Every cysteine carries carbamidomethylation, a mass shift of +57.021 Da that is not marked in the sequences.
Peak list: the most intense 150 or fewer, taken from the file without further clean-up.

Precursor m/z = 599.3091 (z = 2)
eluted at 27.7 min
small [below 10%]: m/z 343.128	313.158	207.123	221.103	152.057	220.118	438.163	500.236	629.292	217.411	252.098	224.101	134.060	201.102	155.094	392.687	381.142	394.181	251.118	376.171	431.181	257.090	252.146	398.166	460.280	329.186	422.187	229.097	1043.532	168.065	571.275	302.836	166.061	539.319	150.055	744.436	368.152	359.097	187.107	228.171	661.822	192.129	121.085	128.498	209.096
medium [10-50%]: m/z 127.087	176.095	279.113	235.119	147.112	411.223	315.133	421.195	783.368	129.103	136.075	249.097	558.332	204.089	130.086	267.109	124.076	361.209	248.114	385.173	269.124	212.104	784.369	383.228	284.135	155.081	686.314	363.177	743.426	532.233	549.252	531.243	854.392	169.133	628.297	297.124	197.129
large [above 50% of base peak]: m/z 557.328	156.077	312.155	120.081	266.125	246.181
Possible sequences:
1. GPNGESVPVDVK	99%
Formula: C51H84N14O19
Precursor mass error: -0.1 ppm
Explained intensity: 36%
Bond coverage: 8 of 11
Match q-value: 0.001
Protein: Calponin-homology (CH) domain-containing protein (PROFUN_04164, A0A2P6NVT1)
Protein's organism: Planoprotostelium fungivorum
Observed mass: 1196.604 Da
Explained peaks: 127.087 = a2, 129.103 = y1-H2O, 130.086 = y1-NH3, 147.112 = y1, 155.081 = b2, 228.171 = y2-H2O, 246.181 = y2, 251.118 = b3-H2O, 252.098 = b3-NH3, 269.124 = b3, 312.155 = int PVD, 313.158 = int PVD M+1, 361.209 = y3, 383.228 = int SVPV, 398.166 = int PNGE, 411.223 = int VPVD, 438.163 = b5-NH3, 460.280 = y4, 539.319 = y5-H2O, 557.328 = y5, 558.332 = y5 M+1, 743.426 = y7, 744.436 = y7 M+1, 1043.532 = y10

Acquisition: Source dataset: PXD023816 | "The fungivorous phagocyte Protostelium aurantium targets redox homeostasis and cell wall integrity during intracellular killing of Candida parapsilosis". Species listed for the study: Lodderomyces parapsilosis and Planoprotostelium fungivorum. Recorded for this sample: material: amoeba trophozoite cytoplasmic granules; medium: 2 mM phosphate buffer with Candida parapsilosis as food; extract: 2% acetic acid extract of membrane pellet, 10 kDa concentrated. Proteins were proteolysed with trypsin. What were the spectra measured on? Q Exactive HF.